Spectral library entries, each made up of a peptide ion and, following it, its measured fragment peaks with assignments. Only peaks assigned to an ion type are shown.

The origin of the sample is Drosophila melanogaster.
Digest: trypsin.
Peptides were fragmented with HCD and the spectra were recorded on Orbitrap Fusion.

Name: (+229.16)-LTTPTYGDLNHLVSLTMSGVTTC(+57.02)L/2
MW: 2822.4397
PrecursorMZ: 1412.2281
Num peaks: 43
110.07 100 immonium H
133.04 8 immonium C(cam)
136.08 6 immonium Y
201.12 3 int. SL
223.16 4 int. HL-CO
224.11 6 int. NH-CO
230.17 31 whole tag
251.15 7 int. HL
252.11 7 int. NH
262.09 9 int. TC(+57.02)
292.13 15 y2
300.19 3 int. LVS
315.26 11 a1
336.12 5 int. YGD
343.25 21 b1
365.19 5 int. LNH
393.18 4 y3
444.30 22 b2
517.35 7 a3
527.34 4 b3-H2O
534.22 6 int. PTYGD
545.35 35 b3
743.45 13 b5
769.41 3 b12-H2O++
769.91 7 b12-NH3++
778.42 20 b12++
778.92 31 b12++ M+1
827.95 9 b13++
862.46 9 b14-H2O++
862.97 18 b14-H2O++ M+1
878.51 7 a6
906.51 9 b6
963.54 5 b7
969.53 4 b16-H2O++
970.03 8 b16-NH3++
970.53 14 b16-NH3++ M+1
1078.56 32 b8
1079.56 35 b8 M+1
1191.65 10 b9
1277.69 6 a10
1305.69 45 b10
1306.69 54 b10 M+1
1442.75 7 b11
Estimated confidence: confident, 99%

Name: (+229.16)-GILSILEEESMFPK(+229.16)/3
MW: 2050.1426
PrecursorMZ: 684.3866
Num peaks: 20
120.08 56 immonium F
201.12 9 int. LS
215.14 5 int. LE-CO
230.17 39 whole tag
237.17 10 y2++
241.08 16 int. EE-H2O
243.13 5 int. LE
259.09 13 int. EE
287.19 6 b1
376.28 33 y1
400.28 10 b2
473.33 100 y2
513.36 15 b3
582.38 9 b4-H2O
600.39 36 b4
620.40 15 y3
695.47 11 b5-H2O
713.48 53 b5
826.56 36 b6
955.60 11 b7
Estimated confidence: confident, 99%

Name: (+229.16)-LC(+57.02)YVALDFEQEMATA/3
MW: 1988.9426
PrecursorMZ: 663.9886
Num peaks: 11
120.08 88 immonium F
136.08 79 immonium Y
173.09 21 y2-H2O
191.10 26 y2
343.25 20 b1
503.29 85 b2
638.36 44 a3
666.35 100 b3
765.42 81 b4
836.45 64 b5
1064.57 29 b7
Estimated confidence: confident, 99%

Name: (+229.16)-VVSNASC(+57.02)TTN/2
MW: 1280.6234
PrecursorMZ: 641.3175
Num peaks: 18
133.04 35 immonium C(cam)
133.06 54 y1
185.09 22 int. TT-H2O
203.10 16 int. TT
217.08 20 y2-NH3
230.17 54 whole tag
234.11 33 y2
248.07 12 int. SC(+57.02)
301.24 14 a1
329.24 40 b1
428.31 37 b2
515.34 22 b3
601.39 16 a4
629.38 100 b4
672.42 18 a5
700.42 90 b5
769.44 30 b6-H2O
787.45 63 b6
Estimated confidence: confident, 99%

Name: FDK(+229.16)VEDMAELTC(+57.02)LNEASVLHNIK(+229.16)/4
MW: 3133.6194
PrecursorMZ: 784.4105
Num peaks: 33
110.07 39 immonium H
120.08 86 immonium F
201.09 18 int. AE
219.08 13 int. DM-CO
229.12 11 int. VE
230.17 94 whole tag
245.08 12 int. ED
246.13 16 int. C(+57.02)L-CO
247.07 18 int. DM
251.15 16 int. LH
262.09 18 int. TC(+57.02)
263.10 10 b2
274.12 12 int. C(+57.02)L
357.18 11 int. LNE
375.17 12 int. LTC(+57.02)
376.28 100 y1
473.29 23 int. DK(+229.16)
482.25 10 b6++
489.36 28 y2
520.33 10 y7++
603.40 58 y3
620.36 42 b3
677.39 21 y10++
701.40 18 int. DK(+229.16)VE
719.43 14 b4
740.46 81 y4
853.55 44 y5
952.61 23 y6
963.50 36 b6
1039.65 21 y7
1094.53 14 b7
1110.67 21 y8
1353.77 13 y10
Estimated confidence: confident, 99%